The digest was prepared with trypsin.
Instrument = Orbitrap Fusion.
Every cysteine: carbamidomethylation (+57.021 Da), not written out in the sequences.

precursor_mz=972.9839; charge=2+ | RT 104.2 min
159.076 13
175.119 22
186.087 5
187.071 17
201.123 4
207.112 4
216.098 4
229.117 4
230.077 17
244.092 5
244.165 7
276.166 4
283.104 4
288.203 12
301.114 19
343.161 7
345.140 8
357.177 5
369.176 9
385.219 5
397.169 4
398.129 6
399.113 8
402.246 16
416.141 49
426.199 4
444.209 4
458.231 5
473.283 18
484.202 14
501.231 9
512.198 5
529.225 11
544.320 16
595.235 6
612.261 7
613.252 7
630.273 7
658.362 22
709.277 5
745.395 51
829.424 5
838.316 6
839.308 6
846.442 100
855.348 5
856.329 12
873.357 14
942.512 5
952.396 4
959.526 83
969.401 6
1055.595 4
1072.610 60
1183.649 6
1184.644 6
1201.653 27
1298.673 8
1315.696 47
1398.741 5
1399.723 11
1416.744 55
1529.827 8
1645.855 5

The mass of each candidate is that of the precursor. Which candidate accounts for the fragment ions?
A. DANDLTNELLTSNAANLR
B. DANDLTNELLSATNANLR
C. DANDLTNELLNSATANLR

Candidate A. b and y ions matched in the spectrum: 20 for A, 18 for B and 18 for C.

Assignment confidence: high, 99%
Fragment assignments:
y8: 846.442
y9: 959.526
y10: 1072.610
y13: 1416.744
y7: 745.395
b4: 416.141
y12: 1315.696
y11: 1201.653
y6: 658.362
y1: 175.119
b3: 301.114
y4: 473.283
b2: 187.071
internal ND: 230.077
y3: 402.246
y5: 544.320
b8: 873.357
a2: 159.076
y2: 288.203
b8-NH3: 856.329
y13-NH3: 1399.723
b5: 529.225
a5: 501.231
y14: 1529.827
y12-NH3: 1298.673
internal TNE: 345.140
b4-NH3: 399.113
b6: 630.273
b6-NH3: 613.252
b6-H2O: 612.261
internal NDL: 343.161
b4-H2O: 398.129
y11-H2O iso1: 1184.644
y11-H2O: 1183.649
internal NE: 244.092
internal AN: 186.087
internal NEL: 357.177
y3-NH3: 385.219
y13-H2O: 1398.741
b5-NH3: 512.198
b8-H2O: 855.348
internal TN: 216.098
internal NDLT: 444.209
b3-H2O: 283.104
internal DL: 229.117
internal DL-CO: 201.123